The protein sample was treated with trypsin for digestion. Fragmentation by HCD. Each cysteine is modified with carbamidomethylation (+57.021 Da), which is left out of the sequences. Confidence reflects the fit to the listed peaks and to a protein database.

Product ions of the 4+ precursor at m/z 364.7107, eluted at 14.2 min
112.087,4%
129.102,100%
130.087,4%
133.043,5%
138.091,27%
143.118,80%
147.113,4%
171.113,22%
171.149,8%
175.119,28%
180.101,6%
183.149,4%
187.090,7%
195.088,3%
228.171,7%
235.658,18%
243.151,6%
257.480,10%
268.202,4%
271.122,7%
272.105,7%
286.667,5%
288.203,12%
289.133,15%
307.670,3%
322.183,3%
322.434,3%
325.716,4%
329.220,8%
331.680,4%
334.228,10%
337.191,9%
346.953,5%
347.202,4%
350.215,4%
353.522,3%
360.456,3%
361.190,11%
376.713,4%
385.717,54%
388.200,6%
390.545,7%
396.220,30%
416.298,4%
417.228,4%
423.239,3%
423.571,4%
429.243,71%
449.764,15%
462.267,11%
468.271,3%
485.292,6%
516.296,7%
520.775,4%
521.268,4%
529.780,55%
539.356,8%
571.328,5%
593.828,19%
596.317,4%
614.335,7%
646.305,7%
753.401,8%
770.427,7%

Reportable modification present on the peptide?
Nope.

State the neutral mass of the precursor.
Applying (m/z − 1.00728) × 4 yields 1454.814 Da.

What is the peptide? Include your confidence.
1. AVVKCKPTSPGRR (confidence 0.99)

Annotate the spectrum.
immonium R-17 at 112.087, y3^3 at 130.087, immonium C(cam) at 133.043, a2 at 143.118, b2 at 171.113, y1 at 175.119, int VK at 228.171, y4^2 at 243.151, y7^3 at 257.480, y5^2 at 286.667, int KC at 289.133, y11^4 at 322.183, y11^4 13C at 322.434, y6^2 at 337.191, y12^4 at 346.953, y12^4 13C at 347.202, y9^3 at 353.522, prec-17^4 at 360.456, y7-18^2 at 376.713, y7^2 at 385.717, int VKC at 388.200, y10^3 at 396.220, int KCK at 417.228, y11^3 at 429.243, y8^2 at 449.764, y12^3 at 462.267, y4-17 at 468.271, y4 at 485.292, int VKCK at 516.296, y9-18^2 at 520.775, y9-17^2 at 521.268, y9^2 at 529.780, y10^2 at 593.828, int PTSPGR at 596.317, y7-17 at 753.401, y7 at 770.427